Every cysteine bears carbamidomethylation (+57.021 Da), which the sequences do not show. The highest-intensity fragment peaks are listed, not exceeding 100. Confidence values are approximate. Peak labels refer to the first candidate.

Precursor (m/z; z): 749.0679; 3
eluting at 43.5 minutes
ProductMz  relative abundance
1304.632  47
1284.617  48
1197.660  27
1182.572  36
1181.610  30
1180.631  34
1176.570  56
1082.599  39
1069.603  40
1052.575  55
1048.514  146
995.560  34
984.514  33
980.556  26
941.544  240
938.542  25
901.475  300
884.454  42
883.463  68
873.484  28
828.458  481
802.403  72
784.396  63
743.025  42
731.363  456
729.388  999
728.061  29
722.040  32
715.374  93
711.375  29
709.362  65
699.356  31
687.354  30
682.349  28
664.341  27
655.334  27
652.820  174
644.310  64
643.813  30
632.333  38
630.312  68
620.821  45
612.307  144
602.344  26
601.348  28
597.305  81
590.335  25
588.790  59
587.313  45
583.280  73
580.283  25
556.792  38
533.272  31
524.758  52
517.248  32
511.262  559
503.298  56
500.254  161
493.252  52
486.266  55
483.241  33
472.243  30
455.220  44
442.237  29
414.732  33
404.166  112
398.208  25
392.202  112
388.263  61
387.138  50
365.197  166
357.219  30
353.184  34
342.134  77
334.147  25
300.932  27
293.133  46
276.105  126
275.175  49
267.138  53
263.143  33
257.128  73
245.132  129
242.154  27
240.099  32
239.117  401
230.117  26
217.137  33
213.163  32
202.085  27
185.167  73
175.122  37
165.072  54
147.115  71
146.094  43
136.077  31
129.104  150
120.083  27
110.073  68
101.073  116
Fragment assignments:
147.115 y1+
275.175 y2+
388.263 y3+
632.333 y5+
729.388 y6+
365.197 y6++
828.458 y7+
414.732 y7++
941.544 y8+
1069.603 y9+
1197.660 y10+
357.219 b3+
486.266 b4+
587.313 b5+
715.374 b6+
802.403 b7+
901.475 b8+
1048.514 b9+
524.758 b9++
1176.570 b10+
588.790 b10++
1304.632 b11+
652.820 b11++
709.362 b12++
129.104 y1-H2O+
711.375 y6-H2O+
1052.575 y9-NH3+
1180.631 y10-NH3+
590.335 y10-H2O++
664.341 y11-NH3++
784.396 b7-H2O+
883.463 b8-H2O+
884.454 b8-NH3+
442.237 b8-H2O++
984.514 b9-CH4SO+
643.813 b11-H2O++
644.310 b11-NH3++
873.484 a8+
185.167 internal-IV-CO
213.163 internal-IV
230.117 internal-TQ
242.154 internal-QI
257.128 internal-QQ
276.105 internal-M(+15.99)Q
334.147 internal-SVM(+15.99)
342.134 internal-PED
404.166 internal-M(+15.99)QQ
455.220 internal-PEDL
517.248 internal-M(+15.99)QQI
583.280 internal-PEDLQ
101.073 Q immonium
Sequence: KLDETQSVM(+15.99)QQIVPEDLQK - probable, 90%
Mods: oxidation on M9 | Precursor mass error: +22.7 ppm | Bonds covered: 15 of 18 | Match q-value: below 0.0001 | From protein: ATP-dependent Clp protease ATP-binding subunit ClpX (clpX, A0A2R7ZZM6) | Position in protein: 273-291 | Taxon: Carnobacterium divergens | Measured neutral mass: 2244.182 Da | Order not fixed by the main ion series: K1-D3, E15-D16

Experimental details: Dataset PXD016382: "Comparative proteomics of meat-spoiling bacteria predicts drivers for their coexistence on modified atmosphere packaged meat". The sample: material: bacterial cells; medium: meat simulation medium; time: exponential growth phase. Protein digestion was performed with trypsin. MS instrument: Q Exactive HF-X | fragmentation: HCD.